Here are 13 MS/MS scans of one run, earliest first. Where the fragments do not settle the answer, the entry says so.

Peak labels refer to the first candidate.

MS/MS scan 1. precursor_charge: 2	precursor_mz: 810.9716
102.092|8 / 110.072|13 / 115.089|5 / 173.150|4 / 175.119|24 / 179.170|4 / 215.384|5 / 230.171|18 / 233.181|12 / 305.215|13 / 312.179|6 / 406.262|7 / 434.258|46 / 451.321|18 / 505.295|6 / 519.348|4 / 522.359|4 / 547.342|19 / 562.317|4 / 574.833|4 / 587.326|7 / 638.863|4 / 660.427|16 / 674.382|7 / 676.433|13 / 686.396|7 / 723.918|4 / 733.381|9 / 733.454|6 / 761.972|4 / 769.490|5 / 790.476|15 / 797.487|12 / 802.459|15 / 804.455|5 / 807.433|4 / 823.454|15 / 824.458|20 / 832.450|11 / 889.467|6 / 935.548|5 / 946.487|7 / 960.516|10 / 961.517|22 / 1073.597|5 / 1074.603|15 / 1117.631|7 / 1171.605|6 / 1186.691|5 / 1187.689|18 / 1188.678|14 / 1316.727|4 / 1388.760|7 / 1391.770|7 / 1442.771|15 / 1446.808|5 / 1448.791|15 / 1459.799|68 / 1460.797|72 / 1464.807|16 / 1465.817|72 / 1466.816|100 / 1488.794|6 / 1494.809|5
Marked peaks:
m/z 434.258: b(1)
m/z 175.119: y(1)
m/z 961.517: y(8) iso1
m/z 824.458: y(7) iso1
m/z 547.342: b(2)
m/z 1187.689: y(10) iso1
m/z 660.427: b(3)
m/z 823.454: y(7)
m/z 1074.603: y(9) iso1
m/z 305.215: tag ion
m/z 110.072: imm(H)
m/z 797.487: b(4)
m/z 960.516: y(8)
m/z 587.326: y(5)
m/z 686.396: y(6)
m/z 406.262: a(1)
m/z 1186.691: y(10)
m/z 769.490: a(4)
m/z 1073.597: y(9)
m/z 519.348: a(2)
Proposed sequence: [TMTpro]-EILHHVNQAVR picked at isotope +1 [almost certain]

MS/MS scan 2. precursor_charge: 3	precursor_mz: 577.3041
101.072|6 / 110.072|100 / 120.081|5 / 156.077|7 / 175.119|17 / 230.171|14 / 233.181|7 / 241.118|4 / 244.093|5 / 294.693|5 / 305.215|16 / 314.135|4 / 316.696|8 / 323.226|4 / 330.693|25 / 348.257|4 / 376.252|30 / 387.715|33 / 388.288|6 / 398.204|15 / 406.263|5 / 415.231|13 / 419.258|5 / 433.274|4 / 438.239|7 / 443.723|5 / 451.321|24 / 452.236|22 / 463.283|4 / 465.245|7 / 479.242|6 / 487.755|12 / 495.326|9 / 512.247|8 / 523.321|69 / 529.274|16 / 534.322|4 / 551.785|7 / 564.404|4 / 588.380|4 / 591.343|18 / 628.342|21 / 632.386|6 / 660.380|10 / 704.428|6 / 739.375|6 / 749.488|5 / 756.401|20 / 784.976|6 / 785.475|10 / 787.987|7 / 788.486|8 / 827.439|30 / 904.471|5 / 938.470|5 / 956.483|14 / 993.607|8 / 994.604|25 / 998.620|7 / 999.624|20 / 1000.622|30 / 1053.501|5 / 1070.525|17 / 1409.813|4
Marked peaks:
m/z 110.072: imm(H)
m/z 523.321: b(2)
m/z 387.715: b(4)(2+)
m/z 827.439: y(7)
m/z 376.252: b(1)
m/z 330.693: b(3)(2+)
m/z 452.236: b(5)(2+)
m/z 628.342: y(5)
m/z 756.401: y(6)
m/z 175.119: y(1)
m/z 1070.525: y(9)
m/z 529.274: y(4)
m/z 305.215: tag ion
m/z 398.204: y(3)-17
m/z 956.483: y(8)
m/z 415.231: y(3)
m/z 487.755: b(6)(2+)
m/z 660.380: b(3)
m/z 495.326: a(2)
m/z 512.247: y(4)-17
m/z 551.785: b(7)(2+)
m/z 739.375: y(6)-17
m/z 101.072: imm(Q)
m/z 479.242: b(6)-17(2+)
m/z 632.386: a(3)
m/z 244.093: internal-NE
m/z 1053.501: y(9)-17
m/z 443.723: b(5)-17(2+)
m/z 938.470: y(8)-18
m/z 120.081: imm(F)
m/z 348.257: a(1)
m/z 241.118: internal-PE[Methyl]
Proposed sequence: [TMTpro]-AFHNEAQVNPE[Methyl]R [highly likely]

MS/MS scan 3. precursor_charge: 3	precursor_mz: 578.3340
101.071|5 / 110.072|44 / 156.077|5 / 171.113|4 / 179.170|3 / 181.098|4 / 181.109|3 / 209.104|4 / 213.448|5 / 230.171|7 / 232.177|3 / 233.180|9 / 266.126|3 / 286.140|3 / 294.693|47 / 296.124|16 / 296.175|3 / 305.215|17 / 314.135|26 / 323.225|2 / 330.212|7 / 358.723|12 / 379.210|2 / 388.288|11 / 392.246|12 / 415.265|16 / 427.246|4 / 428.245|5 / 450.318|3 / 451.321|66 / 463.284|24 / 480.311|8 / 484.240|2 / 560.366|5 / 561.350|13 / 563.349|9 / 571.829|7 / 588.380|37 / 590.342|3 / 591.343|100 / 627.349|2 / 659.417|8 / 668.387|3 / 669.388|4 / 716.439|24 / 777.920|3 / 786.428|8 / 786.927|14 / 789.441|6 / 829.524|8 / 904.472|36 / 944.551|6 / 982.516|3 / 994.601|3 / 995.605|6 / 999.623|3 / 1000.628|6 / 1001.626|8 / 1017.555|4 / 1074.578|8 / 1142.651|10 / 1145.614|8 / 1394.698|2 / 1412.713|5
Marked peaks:
m/z 591.343: b(3)
m/z 451.321: y(1)
m/z 294.693: y(2)(2+)
m/z 110.072: imm(H)
m/z 588.380: y(2)
m/z 904.472: b(6)
m/z 314.135: internal-PTD
m/z 716.439: y(4)
m/z 463.284: b(2)
m/z 305.215: tag ion
m/z 296.124: internal-PTD-18
m/z 415.265: y(5)(2+)
m/z 392.246: b(1)
m/z 358.723: y(4)(2+)
m/z 1142.651: y(8)
m/z 563.349: a(3)
m/z 1145.614: b(9)
m/z 659.417: y(3)
m/z 1074.578: b(8)
m/z 829.524: y(5)
m/z 330.212: y(3)(2+)
m/z 571.829: y(8)(2+)
m/z 789.441: b(5)
m/z 944.551: y(6)
m/z 101.071: imm(Q)
m/z 209.104: internal-AH
m/z 171.113: internal-LG
m/z 1017.555: b(7)
m/z 286.140: internal-DLG
m/z 266.126: internal-GAH
m/z 181.109: internal-AH-28
m/z 379.210: internal-LGAH
m/z 484.240: internal-PTDLG
m/z 627.349: y(9)-17(2+)
Proposed sequence: [TMTpro]-SAQPTDLGAHK[TMTpro] [almost certain]

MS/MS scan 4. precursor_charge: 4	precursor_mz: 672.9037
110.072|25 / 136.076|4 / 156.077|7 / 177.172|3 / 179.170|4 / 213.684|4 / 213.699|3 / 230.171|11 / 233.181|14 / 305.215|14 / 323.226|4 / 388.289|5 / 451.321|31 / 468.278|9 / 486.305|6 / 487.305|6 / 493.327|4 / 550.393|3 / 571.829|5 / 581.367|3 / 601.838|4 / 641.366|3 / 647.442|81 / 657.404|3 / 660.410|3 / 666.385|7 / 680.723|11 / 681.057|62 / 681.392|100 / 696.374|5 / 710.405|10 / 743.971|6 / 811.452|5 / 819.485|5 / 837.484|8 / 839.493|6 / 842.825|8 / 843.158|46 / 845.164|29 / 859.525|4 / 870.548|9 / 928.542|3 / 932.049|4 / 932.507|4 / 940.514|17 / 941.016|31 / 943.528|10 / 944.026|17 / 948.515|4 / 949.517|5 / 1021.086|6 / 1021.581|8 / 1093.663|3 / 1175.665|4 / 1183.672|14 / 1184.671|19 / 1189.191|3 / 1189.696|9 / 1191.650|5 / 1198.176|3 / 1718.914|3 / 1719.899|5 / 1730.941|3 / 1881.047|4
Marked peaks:
m/z 681.392: b(12)(3+) iso2
m/z 647.442: y(3)
m/z 681.057: b(12)(3+) iso1
m/z 451.321: y(1)
m/z 110.072: imm(H)
m/z 305.215: tag ion
m/z 680.723: b(12)(3+)
m/z 710.405: b(3)
m/z 468.278: b(1)
m/z 839.493: internal-PPK[TMTpro]PD
m/z 949.517: b(5) iso1
m/z 811.452: b(4)
m/z 136.076: imm(Y)
m/z 948.515: b(5)
m/z 859.525: y(5)
m/z 581.367: b(2)
m/z 550.393: y(2)
Proposed sequence: [TMTpro]-YLETHPRPPK[TMTpro]PDPVK[TMTpro] picked at isotope +2 [almost certain]

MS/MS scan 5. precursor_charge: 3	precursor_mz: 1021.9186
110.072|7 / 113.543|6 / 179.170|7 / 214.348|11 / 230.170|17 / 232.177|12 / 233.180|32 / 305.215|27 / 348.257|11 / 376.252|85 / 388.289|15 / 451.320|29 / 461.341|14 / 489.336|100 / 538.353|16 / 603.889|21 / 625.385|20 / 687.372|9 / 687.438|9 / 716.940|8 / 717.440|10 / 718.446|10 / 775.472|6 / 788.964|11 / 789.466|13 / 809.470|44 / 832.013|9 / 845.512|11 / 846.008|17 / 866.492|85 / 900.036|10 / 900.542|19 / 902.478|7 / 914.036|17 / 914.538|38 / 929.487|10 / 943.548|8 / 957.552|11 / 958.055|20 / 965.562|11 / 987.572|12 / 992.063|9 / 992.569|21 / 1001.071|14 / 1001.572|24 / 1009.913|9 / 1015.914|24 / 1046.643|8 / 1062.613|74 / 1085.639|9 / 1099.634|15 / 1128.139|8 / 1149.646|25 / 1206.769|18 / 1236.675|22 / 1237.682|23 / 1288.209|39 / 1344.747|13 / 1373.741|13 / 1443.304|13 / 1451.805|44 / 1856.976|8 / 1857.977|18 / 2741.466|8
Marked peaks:
m/z 489.336: b(2)
m/z 866.492: y(6)
m/z 376.252: b(1)
m/z 1062.613: y(8)
m/z 809.470: y(5)
m/z 914.538: b(12)(2+) iso1
m/z 451.320: y(1)
m/z 305.215: tag ion
m/z 1149.646: y(9)
m/z 1015.914: precursor-17(3+)
m/z 1001.572: b(14)(2+) iso1
m/z 1237.682: y(10) iso1
m/z 1236.675: y(10)
m/z 992.569: b(14)-18(2+) iso1
m/z 603.889: b(6)(2+)
m/z 958.055: b(13)(2+) iso1
m/z 625.385: y(3)
m/z 1857.977: y(16) iso1
m/z 1206.769: b(6)
m/z 846.008: b(11)(2+) iso1
m/z 914.036: b(12)(2+)
m/z 538.353: y(2)
m/z 1001.071: b(14)(2+)
m/z 461.341: a(2)
m/z 789.466: b(10)(2+) iso1
m/z 1373.741: y(11)
m/z 845.512: b(11)(2+)
m/z 965.562: y(7)
m/z 348.257: a(1)
m/z 957.552: b(13)(2+)
m/z 788.964: b(10)(2+)
m/z 718.446: internal-PTSK[TMTpro]
m/z 717.440: b(8)(2+) iso1
m/z 992.063: b(14)-18(2+)
m/z 687.438: b(4)
m/z 687.372: y(11)(2+)
m/z 716.940: b(8)(2+)
m/z 1856.976: y(16)
m/z 110.072: imm(H)
Proposed sequence: [TMTpro]-ALPTSK[TMTpro]PEGSLHSSPVGPSSSK[TMTpro] picked at isotope +1 [almost certain]

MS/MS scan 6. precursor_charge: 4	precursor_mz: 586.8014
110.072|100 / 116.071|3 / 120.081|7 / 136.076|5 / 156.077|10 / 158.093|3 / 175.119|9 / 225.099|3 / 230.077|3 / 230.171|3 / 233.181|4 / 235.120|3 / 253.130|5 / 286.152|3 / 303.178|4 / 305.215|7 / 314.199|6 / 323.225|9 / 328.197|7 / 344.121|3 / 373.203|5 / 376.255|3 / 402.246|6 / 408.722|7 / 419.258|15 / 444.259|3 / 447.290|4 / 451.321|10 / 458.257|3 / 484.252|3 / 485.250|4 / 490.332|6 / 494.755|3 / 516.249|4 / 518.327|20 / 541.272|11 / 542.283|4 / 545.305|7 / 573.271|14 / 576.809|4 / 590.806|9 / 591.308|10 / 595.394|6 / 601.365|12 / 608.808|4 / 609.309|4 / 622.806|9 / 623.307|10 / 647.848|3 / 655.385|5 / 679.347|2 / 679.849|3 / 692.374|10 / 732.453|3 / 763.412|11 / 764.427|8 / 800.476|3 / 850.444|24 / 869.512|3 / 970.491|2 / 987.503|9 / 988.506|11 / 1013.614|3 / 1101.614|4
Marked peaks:
m/z 110.072: imm(H)
m/z 850.444: y(8)
m/z 518.327: b(2)
m/z 419.258: b(1)
m/z 573.271: b(7)(2+)
m/z 763.412: y(7)
m/z 623.307: b(8)(2+) iso1
m/z 692.374: y(6)
m/z 175.119: y(1)
m/z 987.503: y(9)
m/z 622.806: b(8)(2+)
m/z 545.305: y(5)
m/z 305.215: tag ion
m/z 120.081: imm(F)
m/z 328.197: b(3)(2+)
m/z 490.332: a(2)
m/z 402.246: y(4)
m/z 655.385: b(3)
m/z 373.203: y(7)-18(2+)
m/z 303.178: y(3)
m/z 485.250: y(9)-18(2+)
m/z 516.249: b(6)(2+)
m/z 542.283: y(10)-17(2+)
m/z 225.099: internal-HS
m/z 679.849: b(9)(2+) iso1
m/z 158.093: y(1)-17
m/z 230.077: internal-ND
m/z 286.152: y(3)-17
m/z 344.121: internal-NDN
m/z 679.347: b(9)(2+)
Proposed sequence: [TMTpro]-NVHM[Oxidation]NDNVLHSAFE[Methyl]VGAR [highly likely]

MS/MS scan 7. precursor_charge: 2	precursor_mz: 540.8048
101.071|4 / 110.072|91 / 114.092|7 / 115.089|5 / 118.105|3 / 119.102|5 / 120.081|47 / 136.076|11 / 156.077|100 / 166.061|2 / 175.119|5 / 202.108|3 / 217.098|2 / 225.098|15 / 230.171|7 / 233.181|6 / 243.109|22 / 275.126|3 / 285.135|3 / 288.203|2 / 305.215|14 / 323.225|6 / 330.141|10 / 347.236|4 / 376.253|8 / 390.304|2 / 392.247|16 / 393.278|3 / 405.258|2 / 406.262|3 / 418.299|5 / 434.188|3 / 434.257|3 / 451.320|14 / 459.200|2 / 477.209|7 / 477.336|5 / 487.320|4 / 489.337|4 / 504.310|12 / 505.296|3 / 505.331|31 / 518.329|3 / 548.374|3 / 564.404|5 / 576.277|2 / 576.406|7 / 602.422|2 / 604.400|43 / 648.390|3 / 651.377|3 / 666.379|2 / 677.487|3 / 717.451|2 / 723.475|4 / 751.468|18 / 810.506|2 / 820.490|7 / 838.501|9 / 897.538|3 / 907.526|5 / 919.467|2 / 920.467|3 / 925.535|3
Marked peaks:
m/z 156.077: y(1)
m/z 110.072: imm(H)
m/z 120.081: imm(F)
m/z 604.400: b(3)
m/z 505.331: b(2)
m/z 243.109: y(2)
m/z 751.468: b(4)
m/z 392.247: b(1)
m/z 225.098: y(2)-18
m/z 305.215: tag ion
m/z 330.141: y(3)
m/z 838.501: b(5)
m/z 477.209: y(4)
m/z 820.490: b(5)-18
m/z 576.406: a(3)
m/z 477.336: a(2)
m/z 907.526: b(6)-18
m/z 487.320: b(2)-18
m/z 723.475: a(4)
m/z 925.535: b(6)
m/z 897.538: a(6)
m/z 810.506: a(5)
m/z 459.200: y(4)-18
m/z 576.277: y(5)
Proposed sequence: [TMTpro]-SLVFSSH [almost certain]

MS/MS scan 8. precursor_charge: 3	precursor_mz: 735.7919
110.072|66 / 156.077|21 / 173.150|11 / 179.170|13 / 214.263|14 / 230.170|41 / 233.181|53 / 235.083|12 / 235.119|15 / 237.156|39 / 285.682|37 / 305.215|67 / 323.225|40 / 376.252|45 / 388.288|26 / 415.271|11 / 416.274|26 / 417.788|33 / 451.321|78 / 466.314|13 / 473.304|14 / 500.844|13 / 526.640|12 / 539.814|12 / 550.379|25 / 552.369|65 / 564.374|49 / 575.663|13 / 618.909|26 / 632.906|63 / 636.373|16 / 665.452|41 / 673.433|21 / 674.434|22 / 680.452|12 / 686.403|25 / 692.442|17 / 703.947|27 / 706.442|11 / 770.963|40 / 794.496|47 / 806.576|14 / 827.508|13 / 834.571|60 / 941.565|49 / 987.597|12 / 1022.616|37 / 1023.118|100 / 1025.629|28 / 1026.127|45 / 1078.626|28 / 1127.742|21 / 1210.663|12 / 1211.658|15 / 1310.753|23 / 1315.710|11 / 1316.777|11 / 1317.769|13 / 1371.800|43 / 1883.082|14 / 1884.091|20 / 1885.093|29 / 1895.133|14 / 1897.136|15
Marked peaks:
m/z 451.321: y(1)
m/z 305.215: tag ion
m/z 110.072: imm(H)
m/z 552.369: y(2)
m/z 632.906: b(6)(2+)
m/z 834.571: b(2)
m/z 564.374: b(5)(2+)
m/z 941.565: y(5)
m/z 794.496: y(4)
m/z 1371.800: y(9)
m/z 665.452: y(3)
m/z 770.963: b(8)(2+)
m/z 417.788: b(2)(2+)
m/z 1078.626: y(6)
m/z 686.403: y(9)(2+)
m/z 1127.742: b(5)
m/z 806.576: a(2)
m/z 827.508: b(9)(2+)
m/z 466.314: b(3)(2+)
m/z 539.814: y(6)(2+)
m/z 706.442: b(7)(2+)
Proposed sequence: [TMTpro]-PK[TMTpro]PPVHFEITK[TMTpro] [almost certain]

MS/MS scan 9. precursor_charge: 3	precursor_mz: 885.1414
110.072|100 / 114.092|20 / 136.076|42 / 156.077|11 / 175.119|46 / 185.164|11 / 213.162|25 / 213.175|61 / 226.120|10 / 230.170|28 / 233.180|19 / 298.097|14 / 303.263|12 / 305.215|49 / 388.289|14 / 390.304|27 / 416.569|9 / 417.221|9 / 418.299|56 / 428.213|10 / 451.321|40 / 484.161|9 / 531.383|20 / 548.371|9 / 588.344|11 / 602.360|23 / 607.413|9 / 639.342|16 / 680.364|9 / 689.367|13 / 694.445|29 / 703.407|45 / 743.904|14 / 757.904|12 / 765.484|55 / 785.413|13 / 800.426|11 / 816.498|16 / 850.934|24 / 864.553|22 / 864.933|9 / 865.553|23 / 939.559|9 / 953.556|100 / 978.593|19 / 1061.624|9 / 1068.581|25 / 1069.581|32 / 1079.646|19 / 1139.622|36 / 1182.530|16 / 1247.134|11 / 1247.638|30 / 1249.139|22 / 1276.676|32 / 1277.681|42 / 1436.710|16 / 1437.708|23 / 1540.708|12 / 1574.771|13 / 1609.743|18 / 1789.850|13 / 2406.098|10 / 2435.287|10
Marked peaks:
m/z 953.556: y(9)
m/z 110.072: imm(H)
m/z 418.299: b(1)
m/z 765.484: b(4)
m/z 305.215: tag ion
m/z 175.119: y(1)
m/z 703.407: y(7)
m/z 136.076: imm(Y)
m/z 1277.681: y(12) iso1
m/z 1139.622: y(11)
m/z 1276.676: y(12)
m/z 1069.581: y(10) iso1
m/z 694.445: b(3)
m/z 390.304: a(1)
m/z 1068.581: y(10)
m/z 865.553: b(5) iso1
m/z 1437.708: y(13) iso1
m/z 602.360: y(6)
m/z 864.553: b(5)
m/z 531.383: b(2)
m/z 1079.646: b(7)
m/z 978.593: b(6)
m/z 816.498: y(8)
m/z 1436.710: y(13)
m/z 298.097: internal-HC[Carbamidomethyl]
m/z 680.364: b(9)-17(2+)
m/z 484.161: internal-C[Carbamidomethyl]HAD
m/z 1061.624: b(7)-18
Proposed sequence: [TMTpro]-LLYAVNTHC[Carbamidomethyl]HADHITGSGLLR picked at isotope +1 [almost certain]

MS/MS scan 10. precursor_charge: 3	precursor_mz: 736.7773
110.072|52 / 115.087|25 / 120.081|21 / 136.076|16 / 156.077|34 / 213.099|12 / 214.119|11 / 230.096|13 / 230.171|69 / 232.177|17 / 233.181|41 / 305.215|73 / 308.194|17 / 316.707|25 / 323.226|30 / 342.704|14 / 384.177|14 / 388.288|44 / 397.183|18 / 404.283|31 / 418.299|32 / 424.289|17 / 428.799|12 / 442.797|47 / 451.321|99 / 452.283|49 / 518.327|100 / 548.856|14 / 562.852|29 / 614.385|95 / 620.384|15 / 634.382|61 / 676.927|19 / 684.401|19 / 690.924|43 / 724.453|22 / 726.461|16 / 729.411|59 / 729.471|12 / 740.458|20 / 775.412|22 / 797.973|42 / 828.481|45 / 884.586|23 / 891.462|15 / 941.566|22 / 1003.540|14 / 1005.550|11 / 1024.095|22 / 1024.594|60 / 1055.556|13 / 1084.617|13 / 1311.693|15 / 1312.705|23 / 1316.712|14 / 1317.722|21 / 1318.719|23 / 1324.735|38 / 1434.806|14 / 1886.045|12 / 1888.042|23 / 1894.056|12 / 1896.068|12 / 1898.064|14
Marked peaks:
m/z 451.321: y(1)
m/z 614.385: y(2)
m/z 305.215: tag ion
m/z 634.382: b(5)(2+)
m/z 729.411: y(3)
m/z 452.283: b(1)
m/z 442.797: b(2)(2+)
m/z 828.481: y(4)
m/z 690.924: b(6)(2+)
m/z 797.973: b(8)(2+)
m/z 1324.735: y(8)
m/z 562.852: b(4)(2+)
m/z 884.586: b(2)
m/z 941.566: y(5)
m/z 120.081: imm(F)
m/z 740.458: b(7)(2+)
m/z 424.289: a(1)
m/z 136.076: imm(Y)
m/z 384.177: internal-PE[Methyl]E[Methyl]
m/z 1084.617: y(6)
Proposed sequence: [TMTpro]-FK[TMTpro]PE[Methyl]E[Methyl]LVDYK[TMTpro] [highly likely]

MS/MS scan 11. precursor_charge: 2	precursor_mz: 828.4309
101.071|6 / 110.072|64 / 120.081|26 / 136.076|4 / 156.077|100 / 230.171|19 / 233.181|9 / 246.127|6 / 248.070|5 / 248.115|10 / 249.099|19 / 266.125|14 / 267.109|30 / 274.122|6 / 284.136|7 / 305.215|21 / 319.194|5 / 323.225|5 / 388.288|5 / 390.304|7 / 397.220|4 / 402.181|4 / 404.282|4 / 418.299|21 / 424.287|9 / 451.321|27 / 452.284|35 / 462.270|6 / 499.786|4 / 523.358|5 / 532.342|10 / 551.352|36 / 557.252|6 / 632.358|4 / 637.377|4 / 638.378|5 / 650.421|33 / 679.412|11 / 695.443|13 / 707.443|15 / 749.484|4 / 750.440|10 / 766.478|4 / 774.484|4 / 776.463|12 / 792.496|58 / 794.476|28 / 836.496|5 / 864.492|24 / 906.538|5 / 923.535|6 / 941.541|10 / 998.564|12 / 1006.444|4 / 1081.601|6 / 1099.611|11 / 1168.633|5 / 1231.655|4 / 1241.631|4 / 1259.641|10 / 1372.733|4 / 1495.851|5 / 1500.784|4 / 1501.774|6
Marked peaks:
m/z 156.077: y(1)
m/z 110.072: imm(H)
m/z 551.352: b(2)
m/z 452.284: b(1)
m/z 650.421: b(3)
m/z 267.109: y(2)-17
m/z 794.476: b(5)
m/z 120.081: imm(F)
m/z 305.215: tag ion
m/z 707.443: b(4)
m/z 266.125: y(2)-18
m/z 776.463: b(5)-18
m/z 998.564: b(7)
m/z 1099.611: b(8)
m/z 1259.641: b(9)
m/z 941.541: b(6)
m/z 424.287: a(1)
m/z 284.136: y(2)
m/z 923.535: b(6)-18
m/z 101.071: imm(Q)
m/z 1081.601: b(8)-18
m/z 274.122: internal-C[Carbamidomethyl]L
m/z 557.252: y(4)
m/z 246.127: internal-C[Carbamidomethyl]L-28
m/z 523.358: a(2)
m/z 1500.784: b(11)
m/z 766.478: a(5)
m/z 1372.733: b(10)
m/z 1241.631: b(9)-18
m/z 397.220: y(3)
m/z 402.181: internal-C[Carbamidomethyl]LQ
m/z 1231.655: a(9)
m/z 1006.444: y(9)
Proposed sequence: [TMTpro]-FVVGSFGTC[Carbamidomethyl]LQH [almost certain]

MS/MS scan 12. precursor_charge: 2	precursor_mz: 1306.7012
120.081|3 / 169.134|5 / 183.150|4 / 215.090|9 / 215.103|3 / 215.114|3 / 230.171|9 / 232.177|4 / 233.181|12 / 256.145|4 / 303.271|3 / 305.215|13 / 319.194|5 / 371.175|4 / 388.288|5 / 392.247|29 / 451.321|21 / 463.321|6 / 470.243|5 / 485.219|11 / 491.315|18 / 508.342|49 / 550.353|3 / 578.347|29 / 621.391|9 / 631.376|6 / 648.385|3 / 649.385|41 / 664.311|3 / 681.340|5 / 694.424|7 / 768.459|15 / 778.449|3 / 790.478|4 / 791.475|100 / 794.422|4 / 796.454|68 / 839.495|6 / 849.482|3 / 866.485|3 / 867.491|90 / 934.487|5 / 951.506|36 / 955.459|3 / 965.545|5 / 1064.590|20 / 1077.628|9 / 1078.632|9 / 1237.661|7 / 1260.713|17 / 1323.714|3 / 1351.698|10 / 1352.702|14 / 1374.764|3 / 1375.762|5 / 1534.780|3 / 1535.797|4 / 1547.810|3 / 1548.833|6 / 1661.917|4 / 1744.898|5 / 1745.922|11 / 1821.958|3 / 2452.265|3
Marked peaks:
m/z 791.475: y(4)
m/z 867.491: b(6)
m/z 796.454: b(5)
m/z 508.342: y(2)
m/z 649.385: b(4)
m/z 951.506: y(5)
m/z 392.247: b(1)
m/z 578.347: b(3)
m/z 451.321: y(1)
m/z 1064.590: y(6)
m/z 491.315: b(2)
m/z 1260.713: y(8)
m/z 768.459: a(5)
m/z 305.215: tag ion
m/z 1745.922: y(12)
m/z 1078.632: b(8) iso1
m/z 621.391: a(4)
m/z 1077.628: b(8)
m/z 694.424: y(3)
m/z 1237.661: b(9)
m/z 463.321: a(2)
m/z 631.376: b(4)-18
m/z 839.495: a(6)
m/z 470.243: internal-PVLC[Carbamidomethyl]
m/z 934.487: y(5)-17
m/z 371.175: internal-PIC[Carbamidomethyl]
m/z 550.353: a(3)
m/z 778.449: b(5)-18
m/z 849.482: b(6)-18
m/z 120.081: imm(F)
Proposed sequence: [TMTpro]-SVSAFAPIC[Carbamidomethyl]N[Deamidated]PVLC[Carbamidomethyl]PWGK[TMTpro] [more likely than not]; else [TMTpro]-SVSAFAPIC[Carbamidomethyl]NPVLC[Carbamidomethyl]PWGK[TMTpro] picked at isotope +1 [less likely]
Deamidation and a 13C precursor both add about 1 Da.

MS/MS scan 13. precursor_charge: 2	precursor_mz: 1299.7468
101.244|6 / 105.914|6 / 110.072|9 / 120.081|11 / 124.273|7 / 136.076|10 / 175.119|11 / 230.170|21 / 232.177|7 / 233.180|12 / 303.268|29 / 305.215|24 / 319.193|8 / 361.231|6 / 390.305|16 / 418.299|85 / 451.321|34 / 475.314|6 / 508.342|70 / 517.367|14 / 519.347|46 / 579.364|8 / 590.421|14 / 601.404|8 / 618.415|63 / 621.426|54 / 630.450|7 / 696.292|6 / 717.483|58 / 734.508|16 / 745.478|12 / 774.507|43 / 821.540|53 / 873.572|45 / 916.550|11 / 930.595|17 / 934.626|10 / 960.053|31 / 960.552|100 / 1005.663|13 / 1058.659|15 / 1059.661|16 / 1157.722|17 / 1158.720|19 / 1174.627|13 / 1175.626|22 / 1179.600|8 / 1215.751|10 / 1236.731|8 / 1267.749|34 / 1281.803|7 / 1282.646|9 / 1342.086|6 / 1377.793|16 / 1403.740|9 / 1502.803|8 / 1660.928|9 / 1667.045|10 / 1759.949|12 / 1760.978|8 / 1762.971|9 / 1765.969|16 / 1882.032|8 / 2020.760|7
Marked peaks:
m/z 418.299: b(1)
m/z 508.342: y(2)
m/z 618.415: b(3)
m/z 717.483: b(4)
m/z 621.426: y(3)
m/z 821.540: y(5)
m/z 519.347: b(2)
m/z 873.572: b(6)
m/z 774.507: b(5)
m/z 451.321: y(1)
m/z 305.215: tag ion
m/z 1158.720: b(9) iso1
m/z 1157.722: b(9)
m/z 930.595: b(7)
m/z 390.305: a(1)
m/z 1059.661: b(8) iso1
m/z 734.508: y(4)
m/z 1058.659: b(8)
m/z 590.421: a(3)
m/z 1005.663: y(7)
m/z 1759.949: b(15)-17
m/z 934.626: y(6)
m/z 1660.928: y(14)-64
m/z 1236.731: y(9)
Proposed sequence: [TMTpro]-ITVVGVGQVGM[Oxidation]AC[Carbamidomethyl]AISILGK[TMTpro] picked at isotope +1 [about even]

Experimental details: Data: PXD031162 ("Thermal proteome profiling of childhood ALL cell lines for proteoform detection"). The sample derives from Homo sapiens. Recorded for this sample: material: cells; health: childhood B cell precursor acute lymphoblastic leukemia; extract: soluble protein after heat treatment; fraction: 55. Digestion of the proteins employed trypsin. Fragment spectra were generated by HCD and measured on Q Exactive HF.